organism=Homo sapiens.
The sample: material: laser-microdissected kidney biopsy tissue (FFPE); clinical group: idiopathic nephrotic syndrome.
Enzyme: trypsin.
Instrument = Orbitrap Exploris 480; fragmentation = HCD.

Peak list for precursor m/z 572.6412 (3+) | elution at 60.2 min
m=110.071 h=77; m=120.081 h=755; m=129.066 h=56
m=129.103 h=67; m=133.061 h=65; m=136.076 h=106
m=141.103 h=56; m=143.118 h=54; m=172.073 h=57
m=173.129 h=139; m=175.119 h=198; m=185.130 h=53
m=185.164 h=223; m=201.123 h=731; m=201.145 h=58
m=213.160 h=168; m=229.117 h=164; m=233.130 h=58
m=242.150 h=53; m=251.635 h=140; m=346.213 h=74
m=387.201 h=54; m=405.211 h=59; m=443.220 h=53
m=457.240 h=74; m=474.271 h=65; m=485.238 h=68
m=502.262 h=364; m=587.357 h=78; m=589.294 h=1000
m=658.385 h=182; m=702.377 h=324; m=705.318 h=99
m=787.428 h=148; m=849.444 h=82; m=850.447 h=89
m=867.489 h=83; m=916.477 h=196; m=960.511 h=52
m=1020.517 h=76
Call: IVINNAAGNFISPTER
How sure: very high, 99%
Other possibilities: none found
Modifications: none | Share of listed intensity explained: 71% | Backbone bonds with an ion: 8 of 15 | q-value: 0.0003 | Source protein: 2,4-dienoyl-CoA reductase [(3E)-enoyl-CoA-producing], mitochondrial (DECR1, Q16698) | Residues: 140-155 | Specificity: one end was not made by the enzyme | Residues whose order the peaks leave open: I1-V2, I3-A7, G8-N9, T14-E15
Peaks accounted for: Imm-F at 120.081; int(AG) at 129.066; int(GN) at 172.073; int(IS-CO) at 173.129; y1 at 175.119; a2 at 185.164; int(IS) at 201.123; b2 at 213.160; y4++ at 251.635; y3-H2O at 387.201; y3 at 405.211; y4-NH3 at 485.238; y4 at 502.262; y5 at 589.294; y6 at 702.377; y7 at 849.444; b9-NH3 at 850.447; y9 at 1020.517